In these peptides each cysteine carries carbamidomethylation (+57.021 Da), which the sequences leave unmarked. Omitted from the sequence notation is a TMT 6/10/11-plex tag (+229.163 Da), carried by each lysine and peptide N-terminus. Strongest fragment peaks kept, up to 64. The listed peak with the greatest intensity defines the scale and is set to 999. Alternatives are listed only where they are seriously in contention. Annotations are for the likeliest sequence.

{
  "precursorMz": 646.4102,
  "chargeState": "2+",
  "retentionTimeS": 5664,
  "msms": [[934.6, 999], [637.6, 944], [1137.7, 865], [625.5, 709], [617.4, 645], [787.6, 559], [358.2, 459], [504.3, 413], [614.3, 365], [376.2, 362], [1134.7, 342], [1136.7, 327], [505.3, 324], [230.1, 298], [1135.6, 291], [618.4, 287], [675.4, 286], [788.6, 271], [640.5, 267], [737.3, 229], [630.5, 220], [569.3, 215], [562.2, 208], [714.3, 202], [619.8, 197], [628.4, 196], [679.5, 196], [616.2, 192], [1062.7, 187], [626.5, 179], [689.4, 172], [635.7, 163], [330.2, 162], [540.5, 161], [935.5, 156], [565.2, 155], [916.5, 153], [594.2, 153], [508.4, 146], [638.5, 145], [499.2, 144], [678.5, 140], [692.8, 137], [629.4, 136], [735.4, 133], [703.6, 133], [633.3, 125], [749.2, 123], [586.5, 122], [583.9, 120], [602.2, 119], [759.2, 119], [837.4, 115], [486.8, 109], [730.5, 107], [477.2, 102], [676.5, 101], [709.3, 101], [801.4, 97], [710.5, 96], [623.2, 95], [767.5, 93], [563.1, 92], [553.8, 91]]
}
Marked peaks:
376.2,y1 +K
504.3,y2 +Q
617.4,y3 +I
730.5,y4 +I
787.6,y5 +G
934.6,y6 +F
358.2,b1 +Q
562.2,b3 +FG
675.4,b4 +I
916.5,b6 +IQ
330.2,a1
477.2,a2
637.6,p-18^2
563.1,b3 isotope
618.4,y3 isotope
676.5,b4 isotope
935.5,y6 isotope
Possible peptides:
1. QFGIIQK, probability 0.99
Theoretical neutral mass: 1290.8066 Da
Share of listed intensity explained: 39%
Cleavages seen: 6 of 6
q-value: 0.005
Protein match: A-kinase anchor protein 8-like (AKAP8L, Q9ULX6)
Peptide ends: one end was not made by the enzyme
Stretches of unproven order: none

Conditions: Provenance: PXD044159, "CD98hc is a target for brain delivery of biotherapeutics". Organism: Homo sapiens. Protein cleavage by trypsin. The mass spectrometer used was Orbitrap Fusion, with CID as the fragmentation method. Fragment m/z values are accurate only to about 0.5.